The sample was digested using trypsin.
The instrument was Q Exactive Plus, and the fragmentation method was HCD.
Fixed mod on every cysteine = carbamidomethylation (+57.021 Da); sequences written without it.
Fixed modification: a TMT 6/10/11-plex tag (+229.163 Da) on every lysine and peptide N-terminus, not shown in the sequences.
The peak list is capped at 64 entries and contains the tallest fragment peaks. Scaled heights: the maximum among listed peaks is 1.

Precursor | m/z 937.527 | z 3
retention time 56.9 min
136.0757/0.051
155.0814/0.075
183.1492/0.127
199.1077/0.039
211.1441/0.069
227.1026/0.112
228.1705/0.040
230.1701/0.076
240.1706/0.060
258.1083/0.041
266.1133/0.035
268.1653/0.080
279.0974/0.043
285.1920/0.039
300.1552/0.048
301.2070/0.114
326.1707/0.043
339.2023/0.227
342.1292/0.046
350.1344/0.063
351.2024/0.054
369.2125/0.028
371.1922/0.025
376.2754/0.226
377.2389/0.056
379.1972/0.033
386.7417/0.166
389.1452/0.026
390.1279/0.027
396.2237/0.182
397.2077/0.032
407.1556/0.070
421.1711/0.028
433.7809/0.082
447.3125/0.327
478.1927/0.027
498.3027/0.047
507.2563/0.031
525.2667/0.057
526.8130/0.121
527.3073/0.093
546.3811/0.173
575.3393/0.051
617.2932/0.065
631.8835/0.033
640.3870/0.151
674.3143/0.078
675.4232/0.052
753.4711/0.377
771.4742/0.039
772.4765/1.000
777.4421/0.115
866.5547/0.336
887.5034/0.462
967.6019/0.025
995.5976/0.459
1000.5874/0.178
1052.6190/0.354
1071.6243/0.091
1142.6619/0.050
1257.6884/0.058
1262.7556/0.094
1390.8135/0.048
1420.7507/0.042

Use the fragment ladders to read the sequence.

At charge 3+, a precursor m/z of 937.527 gives a neutral mass of 2809.559 Da.

Reading the y ions from the C-terminus, with water plus a proton (19.018) as the start:
y1 376.2754: +357.2576 = K(+229.16)
y2 447.3125: +71.0371 = A
y3 546.3811: +99.0686 = V
y4 675.4232: +129.0421 = E
y5 772.4765: +97.0533 = P
y6 887.5034: +115.0269 = D
y7 1000.5874: +113.0840 = L/I
y8 1071.6243: +71.0369 = A
y9 1142.6619: +71.0376 = A
y10 1257.6884: +115.0265 = D
y11 1420.7507: +163.0623 = Y
How far from the last y ion to MH+? 1389.82 = a stretch that the mass alone does not identify

b ions in order from the N-terminus, measured from a proton (1.007):
b1 301.2070: +300.1997 = A with the terminal +229.16
b3 527.3073: +226.1003 = a mass that would fit E + P
b4 640.3870: +113.0797 = L/I
b5 753.4711: +113.0841 = L/I
b6 866.5547: +113.0836 = L/I
b7 995.5976: +129.0429 = E
b8 1052.6190: +57.0214 = G
b10 1262.7556: +210.1366 = a mass that would fit L/I + P
b11 1390.8135: +128.0579 = Q

Combined: A<226.1003>LLLEG<210.1366>QYDAALDPEVAK. These steps give only the mass of each gap. Leu and Ile weigh the same, so both are written L.

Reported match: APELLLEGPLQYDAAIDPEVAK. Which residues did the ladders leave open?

PE accounts for the 226.1003 gap (calc. 226.095).
PL accounts for the 210.1366 gap (calc. 210.137).
Whole peptide: calculated 2809.552 Da, measured 2809.559.

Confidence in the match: 99%
Ions assigned: 136.0757 (imm Y) | 155.0814 (int. GP) | 183.1492 (int. PL-CO) | 199.1077 (int. PE-CO) | 211.1441 (int. PL) | 227.1026 (int. PE) | 230.1701 (whole tag) | 258.1083 (int. DAA) | 268.1653 (int. GPL) | 279.0974 (int. YD) | 300.1552 (int. LEG) | 301.2070 (b(1)) | 326.1707 (int. IDP) | 339.2023 (int. PLQ) | 342.1292 (int. DPE) | 350.1344 (int. YDA) | 371.1922 (int. DAAI) | 376.2754 (y(1)) | 386.7417 (y(5)++) | 396.2237 (int. GPLQ) | 397.2077 (int. LEGP) | 407.1556 (int. QYD) | 421.1711 (int. YDAA) | 447.3125 (y(2)) | 478.1927 (int. QYDA) | 527.3073 (b(3)) | 546.3811 (y(3)) | 617.2932 (int. PLQYD) | 640.3870 (b(4)) | 675.4232 (y(4)) | 753.4711 (b(5)) | 772.4765 (y(5)) | 866.5547 (b(6)) | 887.5034 (y(6)) | 967.6019 (a(7)) | 995.5976 (b(7)) | 1000.5874 (y(7)) | 1052.6190 (b(8)) | 1071.6243 (y(8)) | 1142.6619 (y(9)) | 1257.6884 (y(10)) | 1262.7556 (b(10)) | 1390.8135 (b(11)) | 1420.7507 (y(11))